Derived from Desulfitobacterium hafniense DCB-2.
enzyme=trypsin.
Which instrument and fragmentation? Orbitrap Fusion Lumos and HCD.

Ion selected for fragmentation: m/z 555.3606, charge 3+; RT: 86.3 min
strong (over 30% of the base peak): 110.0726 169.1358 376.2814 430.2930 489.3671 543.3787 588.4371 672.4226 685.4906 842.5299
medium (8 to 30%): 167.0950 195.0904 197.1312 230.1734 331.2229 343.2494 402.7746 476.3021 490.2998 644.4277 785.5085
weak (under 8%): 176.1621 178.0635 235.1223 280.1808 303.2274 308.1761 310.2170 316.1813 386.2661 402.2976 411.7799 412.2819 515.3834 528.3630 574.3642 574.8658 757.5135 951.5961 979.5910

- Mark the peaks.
  y2 (489.37) | imm H (110.07) | y4 (685.49) | y1 (376.28) | b4 (672.42) | b6 (842.53) | PV-CO internal (169.14) | y3 (588.44) | b3 (543.38) | b2 (430.29) | intact tag (230.17) | GH-CO internal (167.10) | b5 (785.51) | y4 2+ (343.25) | b1 (331.22) | PV internal (197.13) | a4 (644.43) | b7 2+ (490.30) | GH internal (195.09) | a2 (402.30) | a7 (951.60) | HP internal (235.12) | b2-H2O (412.28) | b7 (979.59) | a5 (757.51) | a3 (515.38) | IGH internal (308.18) | a1 (303.23) | y5 2+ (411.78) | PVI internal (310.22)

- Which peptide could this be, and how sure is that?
  [TMT6plex]-TVLEIGHPVIK[TMT6plex] (confident, 99%)

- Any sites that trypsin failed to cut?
  No missed cleavages.

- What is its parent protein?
  UspA domain protein (Dhaf_0384, B8G1S8), residues 85 to 95.